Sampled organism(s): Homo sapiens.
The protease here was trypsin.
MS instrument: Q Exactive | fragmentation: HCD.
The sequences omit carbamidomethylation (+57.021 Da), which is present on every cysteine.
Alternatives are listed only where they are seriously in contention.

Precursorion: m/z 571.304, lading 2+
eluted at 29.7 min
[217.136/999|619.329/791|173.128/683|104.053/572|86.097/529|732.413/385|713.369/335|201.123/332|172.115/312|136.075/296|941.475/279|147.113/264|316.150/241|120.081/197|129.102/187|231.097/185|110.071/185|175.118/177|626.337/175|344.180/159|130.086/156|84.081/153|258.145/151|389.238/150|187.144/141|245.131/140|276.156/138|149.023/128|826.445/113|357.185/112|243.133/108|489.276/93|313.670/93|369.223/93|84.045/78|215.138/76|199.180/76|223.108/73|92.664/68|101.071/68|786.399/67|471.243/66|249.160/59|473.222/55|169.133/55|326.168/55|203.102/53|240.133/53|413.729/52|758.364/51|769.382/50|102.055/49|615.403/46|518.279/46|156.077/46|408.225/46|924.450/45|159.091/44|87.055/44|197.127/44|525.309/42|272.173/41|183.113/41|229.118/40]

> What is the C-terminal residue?
R = arginine.

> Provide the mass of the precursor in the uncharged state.
Neutral mass: 1140.593 Da; formula: (m/z − 1.00728) × 2.

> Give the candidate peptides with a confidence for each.
* SLDLSHNSLR (near certain, 99%)

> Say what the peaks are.
86.097 [imm. L/I], 87.055 [imm. N], 110.071 [imm. H], 173.128 [a2], 175.118 [y1], 183.113 [b2-H2O], 201.123 [b2], 313.670 [y5^2+], 316.150 [b3], 357.185 [y6^2+], 413.729 [y7^2+], 471.243 [y8^2+], 489.276 [y4], 626.337 [y5], 713.369 [y6], 826.445 [y7], 924.450 [y8-NH3], 941.475 [y8]

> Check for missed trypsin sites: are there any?
No site was missed.

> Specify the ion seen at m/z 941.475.
The m/z 941.475 peak is y8, meaning the last 8 residues (DLSHNSLR), charge 1+.